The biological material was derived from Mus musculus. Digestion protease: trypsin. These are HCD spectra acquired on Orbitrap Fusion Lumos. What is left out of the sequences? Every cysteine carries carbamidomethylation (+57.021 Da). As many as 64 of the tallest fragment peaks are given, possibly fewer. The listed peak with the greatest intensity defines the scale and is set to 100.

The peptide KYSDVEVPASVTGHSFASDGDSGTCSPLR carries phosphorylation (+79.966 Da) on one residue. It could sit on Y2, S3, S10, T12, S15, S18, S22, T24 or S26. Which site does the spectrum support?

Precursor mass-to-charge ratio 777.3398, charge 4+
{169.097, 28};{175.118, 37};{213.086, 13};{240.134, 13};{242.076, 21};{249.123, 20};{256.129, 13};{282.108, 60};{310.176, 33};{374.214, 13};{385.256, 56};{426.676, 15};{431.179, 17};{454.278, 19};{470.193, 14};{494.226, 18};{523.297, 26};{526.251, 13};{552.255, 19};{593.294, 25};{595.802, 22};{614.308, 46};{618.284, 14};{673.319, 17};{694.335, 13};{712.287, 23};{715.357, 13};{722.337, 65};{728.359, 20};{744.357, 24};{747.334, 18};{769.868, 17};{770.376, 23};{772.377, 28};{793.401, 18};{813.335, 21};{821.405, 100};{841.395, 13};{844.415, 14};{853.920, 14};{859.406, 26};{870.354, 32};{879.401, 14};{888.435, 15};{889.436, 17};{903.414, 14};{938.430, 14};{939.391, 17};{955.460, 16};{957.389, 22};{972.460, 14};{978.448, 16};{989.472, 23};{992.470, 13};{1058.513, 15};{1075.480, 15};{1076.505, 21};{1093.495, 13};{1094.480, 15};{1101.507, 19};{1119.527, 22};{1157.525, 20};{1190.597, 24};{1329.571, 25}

Position of the modification: S26. Written out: KYSDVEVPASVTGHSFASDGDSGTCS(+79.97)PLR. The ions y4 at 552.255 and y5 at 712.287 fit S26 and not T24. Judged by y5 at 712.287, y6 at 813.335 and y7 at 870.354, the fit is to S26 and not to S22. When tested against y5 at 712.287, y7 at 870.354 and b19++ at 989.472, the placement at S26 holds and the placement at S18 does not.

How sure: very high, 99%
Fragment assignments: 175.118 y1, 385.256 y3, 552.255 y4, 712.287 y5, 813.335 y6, 870.354 y7, 957.389 y8, 494.226 b4, 593.294 b5, 722.337 b6, 821.405 b7, 888.435 b17++, 989.472 b19++, 1075.480 b21++, 454.278 y4-H3PO4, 614.308 y5-H3PO4, 715.357 y6-H3PO4, 772.377 y7-H3PO4, 426.676 y7-H2O++, 859.406 y8-H3PO4, 470.193 y8-H2O++, 972.460 b9-NH3, 1058.513 b10-H2O, 770.376 b15-H2O++, 169.097 internal PA, 256.129 internal PAS, 431.179 internal SDVE